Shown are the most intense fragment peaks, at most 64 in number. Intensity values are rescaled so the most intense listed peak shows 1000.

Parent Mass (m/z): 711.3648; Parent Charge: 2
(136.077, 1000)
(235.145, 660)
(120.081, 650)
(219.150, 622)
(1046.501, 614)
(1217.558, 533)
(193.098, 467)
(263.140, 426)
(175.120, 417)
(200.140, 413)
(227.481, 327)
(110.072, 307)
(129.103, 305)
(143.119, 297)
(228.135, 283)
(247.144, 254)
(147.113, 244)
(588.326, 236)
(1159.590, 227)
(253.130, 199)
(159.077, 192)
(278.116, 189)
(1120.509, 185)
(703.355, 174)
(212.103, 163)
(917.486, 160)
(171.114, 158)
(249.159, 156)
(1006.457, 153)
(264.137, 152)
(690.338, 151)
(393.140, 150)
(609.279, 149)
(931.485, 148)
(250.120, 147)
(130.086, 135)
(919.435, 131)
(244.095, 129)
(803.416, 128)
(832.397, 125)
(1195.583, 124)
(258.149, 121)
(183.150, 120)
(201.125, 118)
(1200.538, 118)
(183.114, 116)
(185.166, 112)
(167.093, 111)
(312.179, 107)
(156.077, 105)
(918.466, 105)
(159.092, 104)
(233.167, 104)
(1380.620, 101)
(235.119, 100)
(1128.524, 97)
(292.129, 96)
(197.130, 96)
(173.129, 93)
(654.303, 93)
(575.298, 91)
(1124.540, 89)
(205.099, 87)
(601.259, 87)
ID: VYLDGALDEVEAK
Match probability: 0.99
Modifications: none
Elemental formula: C63H100N14O23
Mass error: +4.5 ppm
Precursor neutral mass: 1420.715 Da
Marked peaks:
129.103  y1-H2O
130.086  y1-NH3
136.077  imm Y
147.113  y1
200.140  y2-H2O
201.125  y2-NH3
235.145  a2
244.095  internal-DGA
263.140  b2
575.298  y5
690.338  y6
803.416  y7
931.485  y9
1046.501  y10
1159.590  y11

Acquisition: Proteolysis was carried out with trypsin. Spectra were acquired by HCD fragmentation; the instrument was Q Exactive HF.